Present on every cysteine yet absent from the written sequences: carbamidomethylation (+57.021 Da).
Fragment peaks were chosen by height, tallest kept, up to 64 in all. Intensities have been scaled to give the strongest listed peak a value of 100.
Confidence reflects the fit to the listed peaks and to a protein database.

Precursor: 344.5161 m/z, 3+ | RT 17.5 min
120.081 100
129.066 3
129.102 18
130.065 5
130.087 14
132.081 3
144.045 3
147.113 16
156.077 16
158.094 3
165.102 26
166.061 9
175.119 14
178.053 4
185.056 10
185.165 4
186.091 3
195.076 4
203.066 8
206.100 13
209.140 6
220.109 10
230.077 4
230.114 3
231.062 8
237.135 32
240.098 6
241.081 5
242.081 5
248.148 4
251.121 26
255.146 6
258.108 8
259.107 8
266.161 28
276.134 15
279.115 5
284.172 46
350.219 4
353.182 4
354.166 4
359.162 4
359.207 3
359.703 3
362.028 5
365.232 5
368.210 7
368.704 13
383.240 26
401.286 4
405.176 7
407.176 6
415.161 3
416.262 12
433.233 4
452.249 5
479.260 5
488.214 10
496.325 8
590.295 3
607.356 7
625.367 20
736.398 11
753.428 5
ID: MFQEIVHK
Chance of being right: 99%
Close rivals: none found
PTMs: none
Share of listed intensity explained: 65%
Protein: Beta-Ala-His dipeptidase (CNDP1, Q96KN2)
Protein positions: 456-463
Organism: Homo sapiens
Observed mass: 1030.526 Da
Ion assignments:
120.081 100 F immonium
129.066 3 unassigned
129.102 18 y1-H2O+
130.065 5 unassigned
130.087 14 y1-NH3+
132.081 3 unassigned
144.045 3 unassigned
147.113 16 y1+
156.077 16 unassigned
158.094 3 unassigned
165.102 26 unassigned
166.061 9 unassigned
175.119 14 unassigned
178.053 4 unassigned
185.056 10 unassigned
185.165 4 unassigned
186.091 3 unassigned
195.076 4 unassigned
203.066 8 unassigned
206.100 13 unassigned
209.140 6 internal VH-CO
220.109 10 unassigned
230.077 4 unassigned
230.114 3 internal QE-CO
231.062 8 unassigned
237.135 32 internal VH
240.098 6 internal QE-H2O
241.081 5 unassigned
242.081 5 unassigned
248.148 4 unassigned
251.121 26 a2+
255.146 6 unassigned
258.108 8 internal QE
259.107 8 unassigned
266.161 28 y2-H2O+
276.134 15 internal FQ
279.115 5 b2+
284.172 46 y2+
350.219 4 internal IVH
353.182 4 unassigned
354.166 4 unassigned
359.162 4 unassigned
359.207 3 unassigned
359.703 3 unassigned
362.028 5 unassigned
365.232 5 y3-H2O+
368.210 7 y6-H2O++
368.704 13 y6-NH3++
383.240 26 y3+
401.286 4 unassigned
405.176 7 internal FQE
407.176 6 b3+
415.161 3 unassigned
416.262 12 unassigned
433.233 4 unassigned
452.249 5 unassigned
479.260 5 internal EIVH
488.214 10 unassigned
496.325 8 y4+
590.295 3 unassigned
607.356 7 y5-H2O+
625.367 20 y5+
736.398 11 y6-NH3+
753.428 5 y6+

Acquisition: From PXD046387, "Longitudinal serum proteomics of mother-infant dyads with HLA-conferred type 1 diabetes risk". Species: Homo sapiens. Recorded for this sample: material: serum; clinical group: HLA-conferred type 1 diabetes risk; time: time of delivery. Cleavage enzyme: trypsin. Spectra were acquired by HCD fragmentation; the instrument was Q Exactive HF.